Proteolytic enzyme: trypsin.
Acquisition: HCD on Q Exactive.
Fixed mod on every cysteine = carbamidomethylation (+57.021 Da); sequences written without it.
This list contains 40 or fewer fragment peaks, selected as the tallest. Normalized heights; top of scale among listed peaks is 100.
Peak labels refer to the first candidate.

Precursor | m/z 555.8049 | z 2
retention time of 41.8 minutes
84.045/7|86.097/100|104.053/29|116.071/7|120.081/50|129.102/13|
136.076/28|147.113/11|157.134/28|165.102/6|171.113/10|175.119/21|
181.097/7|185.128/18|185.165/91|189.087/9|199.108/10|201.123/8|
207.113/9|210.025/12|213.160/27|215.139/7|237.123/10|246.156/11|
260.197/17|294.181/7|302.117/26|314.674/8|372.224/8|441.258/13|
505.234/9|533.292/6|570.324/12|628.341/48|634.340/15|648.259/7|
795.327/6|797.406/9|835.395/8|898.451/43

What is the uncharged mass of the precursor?
In daltons, 1109.595, from (m/z − 1.00728) × 2.

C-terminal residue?
K, lysine.

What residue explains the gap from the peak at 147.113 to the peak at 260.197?
The step is 113.084; leucine or isoleucine (L/I) has residue mass 113.084 and matches it.

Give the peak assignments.
ion	m/z
immonium L/I	86.097
a2	185.165
y8	898.451
immonium Y	136.076
b2	213.160
y2	260.197
y6	634.340
y1-18	129.102
y1	147.113
y7	797.406
IT internal	215.139
y5	533.292

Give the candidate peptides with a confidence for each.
{"VITYTTGDLK": "99%"}

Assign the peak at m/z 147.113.
The signal at m/z 147.113 corresponds to y1, namely the last residue (K), charge 1+.

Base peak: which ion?
m/z 86.097: immonium L/I, the immonium ion of leucine or isoleucine.

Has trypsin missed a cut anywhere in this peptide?
There are none.

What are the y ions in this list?
y1, y2, y5, y6, y7 and y8.